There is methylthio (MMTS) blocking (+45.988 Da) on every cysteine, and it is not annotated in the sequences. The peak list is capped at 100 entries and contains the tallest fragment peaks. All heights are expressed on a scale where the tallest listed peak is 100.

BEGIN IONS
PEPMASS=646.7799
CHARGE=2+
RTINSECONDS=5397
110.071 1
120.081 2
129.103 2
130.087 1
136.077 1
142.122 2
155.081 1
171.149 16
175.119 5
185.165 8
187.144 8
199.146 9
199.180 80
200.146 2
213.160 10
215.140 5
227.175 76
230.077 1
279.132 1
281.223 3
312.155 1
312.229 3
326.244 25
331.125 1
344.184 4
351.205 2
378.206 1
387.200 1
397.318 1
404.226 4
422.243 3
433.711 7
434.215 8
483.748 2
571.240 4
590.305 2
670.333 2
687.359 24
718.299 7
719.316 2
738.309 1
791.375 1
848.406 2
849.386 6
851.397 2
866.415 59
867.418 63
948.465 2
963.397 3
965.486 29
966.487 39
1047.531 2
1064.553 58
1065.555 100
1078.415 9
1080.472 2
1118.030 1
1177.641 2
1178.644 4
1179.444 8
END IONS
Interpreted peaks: 1078.415 y9 | 187.144 a2 | 1179.444 y10 | 718.299 y6 | 215.140 b2 | 571.240 y5 | 963.397 y8 | 422.243 y4 | 351.205 y3 | 120.081 imm. F | 129.103 y1-H2O | 130.087 y1-NH3 | 312.155 b3-H2O
Call: ITDNMFCAGFK
Match confidence: 90%
Elemental formula: C56H85N13O16S3; Intensity explained: 7%; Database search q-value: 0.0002; Protein: Prothrombin (F2, P18292); Residues: 540-550; Neutral mass: 1291.545 Da; Order taken from the database: N4-M5, G9-K11

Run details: Material from Rattus norvegicus was analysed. Recorded for this sample: strain: BXH6 recombinant inbred; material: liver; genotype: Tuft1 nonsense mutant. enzyme=trypsin. Fragment spectra were generated by HCD and measured on Orbitrap Exploris 480.